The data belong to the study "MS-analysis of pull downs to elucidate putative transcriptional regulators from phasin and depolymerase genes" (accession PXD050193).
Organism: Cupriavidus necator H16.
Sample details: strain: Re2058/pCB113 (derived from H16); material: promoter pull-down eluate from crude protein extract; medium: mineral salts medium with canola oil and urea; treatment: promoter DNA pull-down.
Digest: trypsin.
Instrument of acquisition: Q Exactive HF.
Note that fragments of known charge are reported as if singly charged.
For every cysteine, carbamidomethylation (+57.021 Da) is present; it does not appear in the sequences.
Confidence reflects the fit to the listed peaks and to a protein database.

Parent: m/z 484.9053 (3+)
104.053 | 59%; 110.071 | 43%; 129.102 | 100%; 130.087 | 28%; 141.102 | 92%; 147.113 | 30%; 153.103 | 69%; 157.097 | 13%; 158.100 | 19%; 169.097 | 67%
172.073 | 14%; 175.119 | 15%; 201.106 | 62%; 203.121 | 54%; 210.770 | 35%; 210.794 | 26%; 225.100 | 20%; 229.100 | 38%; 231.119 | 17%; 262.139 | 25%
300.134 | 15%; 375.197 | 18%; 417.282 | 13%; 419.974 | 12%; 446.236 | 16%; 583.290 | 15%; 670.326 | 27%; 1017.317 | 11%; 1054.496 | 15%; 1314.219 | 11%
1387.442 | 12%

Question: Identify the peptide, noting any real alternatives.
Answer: {"APMVGNNVSHANNK": "99%"}

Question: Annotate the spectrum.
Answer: {"147.113": "y1+", "375.197": "y3+", "446.236": "y4+", "583.290": "y5+", "670.326": "y6+", "1054.496": "y10+", "169.097": "b2+", "300.134": "b3+", "129.102": "y1-H2O+", "130.087": "y1-NH3+", "141.102": "a2+", "157.097": "internal VG", "201.106": "internal PM-CO", "225.100": "internal SH", "229.100": "internal PM", "104.053": "Imm-M", "110.071": "Imm-H"}

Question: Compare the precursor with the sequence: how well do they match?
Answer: By calculation the m/z is 484.9053, which means an error of +0.1 ppm.

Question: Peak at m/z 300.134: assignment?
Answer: The ion b3+ gives the peak at m/z 300.134; it corresponds to the first 3 residues (APM), charge 1+.